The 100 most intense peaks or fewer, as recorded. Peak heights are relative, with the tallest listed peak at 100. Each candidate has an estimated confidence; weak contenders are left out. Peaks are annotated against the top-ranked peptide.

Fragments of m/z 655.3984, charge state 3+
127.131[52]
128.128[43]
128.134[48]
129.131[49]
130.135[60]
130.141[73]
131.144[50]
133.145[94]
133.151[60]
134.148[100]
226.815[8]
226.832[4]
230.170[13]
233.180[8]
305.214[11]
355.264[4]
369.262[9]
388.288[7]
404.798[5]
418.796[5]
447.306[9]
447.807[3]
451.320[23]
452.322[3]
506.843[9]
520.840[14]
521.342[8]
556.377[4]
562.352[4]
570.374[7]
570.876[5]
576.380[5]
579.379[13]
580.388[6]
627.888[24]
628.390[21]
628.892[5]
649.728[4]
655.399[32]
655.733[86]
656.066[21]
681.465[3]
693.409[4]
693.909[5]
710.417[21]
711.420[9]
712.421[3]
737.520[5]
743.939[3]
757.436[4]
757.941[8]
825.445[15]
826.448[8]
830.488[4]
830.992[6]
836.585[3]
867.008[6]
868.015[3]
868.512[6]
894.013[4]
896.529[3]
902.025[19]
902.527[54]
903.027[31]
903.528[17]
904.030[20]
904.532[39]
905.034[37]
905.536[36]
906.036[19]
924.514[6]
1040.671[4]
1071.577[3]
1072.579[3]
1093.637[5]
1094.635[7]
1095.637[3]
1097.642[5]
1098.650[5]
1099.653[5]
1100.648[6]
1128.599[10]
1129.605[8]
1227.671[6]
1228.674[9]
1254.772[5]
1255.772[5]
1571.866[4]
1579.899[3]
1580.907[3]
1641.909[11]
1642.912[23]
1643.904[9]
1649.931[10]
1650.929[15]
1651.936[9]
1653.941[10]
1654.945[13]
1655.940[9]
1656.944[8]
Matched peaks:
reporter 134.148
reporter 133.145
reporter 130.141
reporter 133.151
reporter 130.135
reporter 127.131
reporter 131.144
reporter 129.131
reporter 128.134
reporter 128.128
precursor 3+ 655.399
b_6 2+ 627.888
y_1 451.320
b_6 2+ isotope 628.390
y_3 710.417
y_4 825.445
b_4 2+ 520.840
y_2 579.379
tag ion 305.214
y_7 1128.599
b_1 2+ 369.262
y_8 isotope 1228.674
y_3 isotope 711.420
b_3 2+ 447.306
b_4 2+ isotope 521.342
y_4 isotope 826.448
y_7 isotope 1129.605
b_8 2+ isotope 757.941
b_5 2+ 570.374
y_8 1227.671
y_5 924.514
b_2 2+ 418.796
b_6 1254.772
b_7 2+ isotope 693.909
b_6 isotope 1255.772
b_1 737.520
b_6 2+ 2nd isotope 628.892
b_5 2+ isotope 570.876
y_2-NH3 562.352
b_8 2+ 757.436
precursor-NH3 3+ 649.728
b_7 2+ 693.409
b_4 1040.671
b_3 2+ isotope 447.807
y_1 isotope 452.322
b_2 836.585
y_6 isotope 1072.579
y_3 2nd isotope 712.421
y_6 1071.577
Proposed peptide: (tmtpro)-K(tmtpro)VGFVDMQK(tmtpro) - very strong
Modified residues: a TMTpro tag on the N-terminus, a TMTpro tag on K1 and a TMTpro tag on K9
Calculated monoisotopic mass: 1963.1746 Da
Precursor mass error: -0.6 ppm
Matched intensity: 60%
Cleavages seen: 8 of 8
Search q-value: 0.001
Protein match: OmpH protein (ompH, Q6MMX8)
Location: 22-30
Measured neutral mass: 1963.173 Da
Termini: one end was not made by the enzyme
Order not shown by the fragments: none

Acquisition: enzyme=trypsin. Instrument of acquisition: Orbitrap Fusion Lumos.